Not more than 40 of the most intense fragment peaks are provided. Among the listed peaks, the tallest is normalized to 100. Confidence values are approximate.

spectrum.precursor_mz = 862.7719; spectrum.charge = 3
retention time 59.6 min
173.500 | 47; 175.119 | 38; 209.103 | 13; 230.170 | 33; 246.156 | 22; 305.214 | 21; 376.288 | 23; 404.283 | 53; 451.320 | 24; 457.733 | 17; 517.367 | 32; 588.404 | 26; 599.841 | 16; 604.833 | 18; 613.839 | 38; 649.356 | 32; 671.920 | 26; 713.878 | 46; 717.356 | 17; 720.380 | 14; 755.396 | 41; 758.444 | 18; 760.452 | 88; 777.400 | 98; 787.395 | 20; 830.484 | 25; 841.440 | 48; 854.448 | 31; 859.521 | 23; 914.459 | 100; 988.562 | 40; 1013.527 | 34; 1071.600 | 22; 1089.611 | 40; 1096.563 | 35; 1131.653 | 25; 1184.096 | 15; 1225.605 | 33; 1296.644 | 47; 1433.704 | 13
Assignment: (tmtpro)-VLAGDVETHAEM(ox)VHGAFQAQR
Probability: 0.99
Next best: nothing close
Modified residues: a TMTpro tag on the N-terminus and oxidation on M12 | Formula: C105[13C]7H177N31[15N]2O35S | Monoisotopic mass: 2585.2981 Da | Share of listed intensity explained: 75% | Cleavages seen: 15 of 20 | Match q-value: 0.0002 | Species: Rattus norvegicus | Order not fixed by the main ion series: G4-D5, A16-Q20
Explained peaks: 175.119 = y1, 209.103 = int(HA), 305.214 = cleaved tag, 376.288 = a1, 404.283 = b1, 457.733 = y8++, 517.367 = b2, 588.404 = b3, 604.833 = b9-H2O++, 613.839 = b9++, 649.356 = b10++, 713.878 = b11++, 720.380 = y6, 760.452 = b5, 777.400 = y7, 787.395 = b12++, 841.440 = precursor-CH4SO+++, 859.521 = b6, 914.459 = y8, 988.562 = b7, 1013.527 = y9, 1071.600 = b8-H2O, 1089.611 = b8, 1096.563 = y10-CH4SO, 1225.605 = y11-CH4SO, 1296.644 = y12-CH4SO, 1433.704 = y13-CH4SO

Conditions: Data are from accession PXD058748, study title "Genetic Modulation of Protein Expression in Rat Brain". The sample was obtained from Rattus norvegicus. Sample conditions: material: whole brain. Proteins were subjected to digestion with trypsin. Recorded with HCD fragmentation (instrument: Orbitrap Fusion).